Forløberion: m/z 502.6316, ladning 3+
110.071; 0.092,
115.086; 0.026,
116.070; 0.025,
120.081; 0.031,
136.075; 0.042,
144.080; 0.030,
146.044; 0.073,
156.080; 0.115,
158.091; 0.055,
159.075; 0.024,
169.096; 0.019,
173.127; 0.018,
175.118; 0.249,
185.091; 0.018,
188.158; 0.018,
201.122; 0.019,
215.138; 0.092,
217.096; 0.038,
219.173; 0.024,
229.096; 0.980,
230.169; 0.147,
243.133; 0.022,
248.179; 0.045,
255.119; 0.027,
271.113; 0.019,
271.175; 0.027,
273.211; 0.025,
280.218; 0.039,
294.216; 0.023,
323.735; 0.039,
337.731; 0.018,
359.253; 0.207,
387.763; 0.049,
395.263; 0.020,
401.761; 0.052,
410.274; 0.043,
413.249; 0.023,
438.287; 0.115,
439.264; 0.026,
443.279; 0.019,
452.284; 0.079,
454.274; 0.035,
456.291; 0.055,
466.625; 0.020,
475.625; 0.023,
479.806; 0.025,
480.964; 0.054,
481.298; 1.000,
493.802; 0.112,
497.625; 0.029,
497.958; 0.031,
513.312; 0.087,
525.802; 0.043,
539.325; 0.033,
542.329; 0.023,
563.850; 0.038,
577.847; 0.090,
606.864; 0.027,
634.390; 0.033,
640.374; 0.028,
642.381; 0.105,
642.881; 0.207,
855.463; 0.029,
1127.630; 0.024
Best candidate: [TMT6plex]-K[TMT6plex]SQTM[Oxidation]PALR
Certainty: 0.90
Mods: a TMT 6/10/11-plex tag on the N-terminus, a TMT 6/10/11-plex tag on K1 and oxidation on M5
Elemental formula: C59[13C]8H118N16[15N]2O18S
Error: -4.7 ppm
Bonds covered: 6 of 8
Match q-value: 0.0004
Source protein: Dedicator of cytokinesis protein 11 (Dock11, A2AF47)
Protein's organism: Mus musculus
Residues whose order the peaks leave open: P6-L8
Interpreted peaks: {"y1-NH3": 158.091, "y1": 175.118, "whole tag": 230.169, "y2-NH3": 271.175, "b1++": 294.216, "b2++": 337.731, "b3++": 401.761, "y4-NH3": 439.264, "b4-H2O++": 443.279, "b4++": 452.284, "y4": 456.291, "prec-CH4SO+++": 481.298, "b5++": 525.802, "y5-CH4SO": 539.325, "y6-CH4SO": 640.374, "y8-CH4SO": 855.463}

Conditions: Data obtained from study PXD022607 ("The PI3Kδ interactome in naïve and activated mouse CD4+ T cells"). The sample is from Mus musculus. The sample: material: CD4+ T cell blasts; extract: streptavidin affinity purification; mixed: p110δ-AviTag vs control pull-down, unstimulated vs TCR-stimulated. Enzymatic digestion was performed using trypsin. Which instrument and fragmentation? Q Exactive Plus and HCD.